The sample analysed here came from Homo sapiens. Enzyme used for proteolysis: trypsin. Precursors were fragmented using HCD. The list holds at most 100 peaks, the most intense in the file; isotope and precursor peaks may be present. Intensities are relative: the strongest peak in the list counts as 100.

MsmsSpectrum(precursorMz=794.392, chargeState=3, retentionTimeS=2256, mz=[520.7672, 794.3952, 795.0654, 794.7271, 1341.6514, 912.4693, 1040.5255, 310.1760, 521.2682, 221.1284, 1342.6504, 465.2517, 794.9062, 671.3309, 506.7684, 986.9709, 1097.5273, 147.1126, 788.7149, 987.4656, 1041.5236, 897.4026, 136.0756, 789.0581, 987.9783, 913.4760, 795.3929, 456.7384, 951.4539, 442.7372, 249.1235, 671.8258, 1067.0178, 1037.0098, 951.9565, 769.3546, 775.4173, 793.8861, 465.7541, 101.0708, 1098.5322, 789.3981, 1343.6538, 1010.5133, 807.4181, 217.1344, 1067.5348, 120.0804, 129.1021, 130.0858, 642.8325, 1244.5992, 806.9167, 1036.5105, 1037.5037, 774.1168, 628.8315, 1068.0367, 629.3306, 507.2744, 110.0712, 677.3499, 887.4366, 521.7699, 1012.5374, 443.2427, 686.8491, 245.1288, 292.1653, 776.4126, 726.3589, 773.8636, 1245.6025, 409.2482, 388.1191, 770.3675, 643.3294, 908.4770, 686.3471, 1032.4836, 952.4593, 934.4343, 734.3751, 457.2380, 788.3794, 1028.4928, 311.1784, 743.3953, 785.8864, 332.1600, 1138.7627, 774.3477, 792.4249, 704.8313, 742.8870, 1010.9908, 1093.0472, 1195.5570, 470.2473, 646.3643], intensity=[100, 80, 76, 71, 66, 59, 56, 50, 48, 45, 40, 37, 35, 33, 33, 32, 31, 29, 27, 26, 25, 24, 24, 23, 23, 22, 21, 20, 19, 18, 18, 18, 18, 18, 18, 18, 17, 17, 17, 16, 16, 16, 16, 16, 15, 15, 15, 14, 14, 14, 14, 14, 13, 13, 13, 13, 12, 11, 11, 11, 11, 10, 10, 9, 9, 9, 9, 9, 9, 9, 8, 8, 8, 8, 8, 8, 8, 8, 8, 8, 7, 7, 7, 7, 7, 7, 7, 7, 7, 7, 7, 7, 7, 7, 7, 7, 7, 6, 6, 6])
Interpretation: TFLQREHQPFSLQC[+57.0215]EAVYK
ID confidence: 0.99
Elemental formula: C107H161N29O31S | Calculated monoisotopic mass: 2380.1634 Da | Backbone bonds with an ion: 14 of 18 | From protein: Integrin alpha-5 (ITGA5, P08648) | Residues: 944-962 | Species: Homo sapiens | Measured neutral mass: 2380.154 Da | Order not shown by the fragments: T1-F2, L3-R5, C14-E15
Ions assigned:
147.1126	y1
310.1760	y2
409.2482	y3
769.3546	y6
1097.5273	y9
1244.5992	y10
1341.6514	y11
671.3309	y11(2+)
249.1235	b2
646.3643	b5
775.4173	b6
912.4693	b7
456.7384	b7(2+)
1040.5255	b8
520.7672	b8(2+)
642.8325	b10(2+)
686.3471	b11(2+)
742.8870	b12(2+)
806.9167	b13(2+)
951.4539	b15(2+)
986.9709	b16(2+)
1036.5105	b17(2+)
129.1021	y1-H2O
130.0858	y1-NH3
292.1653	y2-H2O
726.3589	y12-H2O(2+)
734.3751	b12-NH3(2+)
221.1284	a2
1012.5374	a8
788.7149	precursor-NH3(3+)
794.3952	precursor(3+)
217.1344	int. PF-CO
245.1288	int. PF
332.1600	int. PFS
101.0708	Q immonium
110.0712	H immonium
120.0804	F immonium
136.0756	Y immonium
311.1784	y2 M+1
457.2380	b7(2+) M+1
521.2682	b8(2+) M+1
521.7699	b8(2+) M+2
643.3294	b10(2+) M+1
686.8491	b11(2+) M+1
743.3953	b12(2+) M+1
794.7271	precursor(3+) M+1
795.0654	precursor(3+) M+2
795.3929	precursor(3+) M+3
807.4181	b13(2+) M+1
913.4760	b7 M+1
951.9565	b15(2+) M+1
952.4593	b15(2+) M+2
987.4656	b16(2+) M+1
1037.0098	b17(2+) M+1
1037.5037	b17(2+) M+2
1041.5236	b8 M+1
1098.5322	y9 M+1
1245.6025	y10 M+1
1342.6504	y11 M+1
1343.6538	y11 M+2